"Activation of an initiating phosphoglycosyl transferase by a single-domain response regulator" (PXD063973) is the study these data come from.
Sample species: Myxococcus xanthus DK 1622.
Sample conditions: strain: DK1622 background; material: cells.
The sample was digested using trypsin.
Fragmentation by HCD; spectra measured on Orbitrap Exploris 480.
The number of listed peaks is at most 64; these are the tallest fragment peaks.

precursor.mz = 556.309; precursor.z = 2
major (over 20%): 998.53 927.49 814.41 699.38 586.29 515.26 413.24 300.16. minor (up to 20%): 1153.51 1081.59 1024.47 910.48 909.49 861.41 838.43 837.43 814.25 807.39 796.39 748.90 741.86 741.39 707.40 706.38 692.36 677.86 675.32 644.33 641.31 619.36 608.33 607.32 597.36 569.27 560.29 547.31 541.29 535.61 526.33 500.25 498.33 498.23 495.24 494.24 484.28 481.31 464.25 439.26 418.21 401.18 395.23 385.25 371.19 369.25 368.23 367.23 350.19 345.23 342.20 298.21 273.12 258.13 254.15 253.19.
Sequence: LALDLAPNER
Estimated confidence: 0.99
Mods: none | Chemical formula: C48H82N14O16 | Matched intensity: 81% | Backbone bonds with an ion: 7 of 9 | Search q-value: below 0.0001 | Organism: Myxococcus xanthus | Order not fixed by the main ion series: N8-R10
Peak annotations: 298.21 [b3+]; 300.16 [internal ALD]; 342.20 [internal LDL]; 350.19 [y6++]; 385.25 [a4+]; 395.23 [b4-H2O+]; 401.18 [y3-NH3+]; 413.24 [b4+]; 418.21 [y3+]; 464.25 [y8++]; 498.23 [y4-NH3+]; 498.33 [a5+]; 515.26 [y4+]; 526.33 [b5+]; 569.27 [y5-NH3+]; 586.29 [y5+]; 597.36 [b6+]; 699.38 [y6+]; 796.39 [y7-H2O+]; 814.41 [y7+]; 909.49 [y8-H2O+]; 927.49 [y8+]; 998.53 [y9+]
Probable second peptide in the scan: GESLKEYWDFTHR [z=3] - 560.29 [y4+]; 644.33 [b6+]; 675.32 [y5+]; 807.39 [b7+]; 861.41 [y6+]; 1024.47 [y7+]; 1153.51 [y8+]